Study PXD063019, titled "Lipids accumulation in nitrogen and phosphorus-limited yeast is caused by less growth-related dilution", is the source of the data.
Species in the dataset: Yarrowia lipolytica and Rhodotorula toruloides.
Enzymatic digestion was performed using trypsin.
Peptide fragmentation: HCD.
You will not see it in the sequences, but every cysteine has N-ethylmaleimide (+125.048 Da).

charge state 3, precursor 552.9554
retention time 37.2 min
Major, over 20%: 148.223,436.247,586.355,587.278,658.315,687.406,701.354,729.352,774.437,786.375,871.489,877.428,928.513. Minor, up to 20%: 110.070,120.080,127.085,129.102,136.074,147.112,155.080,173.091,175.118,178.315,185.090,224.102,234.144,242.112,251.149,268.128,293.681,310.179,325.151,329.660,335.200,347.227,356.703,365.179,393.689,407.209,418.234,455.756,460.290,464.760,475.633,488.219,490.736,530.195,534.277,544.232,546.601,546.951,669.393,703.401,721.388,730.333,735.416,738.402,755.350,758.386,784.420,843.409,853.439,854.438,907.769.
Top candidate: RSLDDAAGPSTPAALSK - 0.99
Chemical formula: C69H117N21O26 | Precursor mass error: -2.1 ppm | Stretches of unproven order: R1-D5, P12-A14
Matched peaks: y1 +K (147.112) | y2 +S (234.144) | y3 +L (347.227) | y6 +PAA (586.355) | y6++ (293.681) | y7 +T (687.406) | y8 +S (774.437) | y9 +P (871.489) | y9++ (436.247) | y10 +G (928.513) | y10++ (464.760) | b5 (587.278) | b6 +A (658.315) | b6++ (329.660) | b7 +A (729.352) | b7++ (365.179) | b8 +G (786.375) | b8++ (393.689) | y1-H2O (129.102) | y7-H2O (669.393) | y7-H2O++ (335.200) | y10-H2O++ (455.756) | a7 (701.354) | precursor-H2O+++ (546.951) | int(GP-CO) (127.085) | int(GP) (155.080) | int(PS) (185.090) | int(GPS-H2O) (224.102) | int(GPS) (242.112)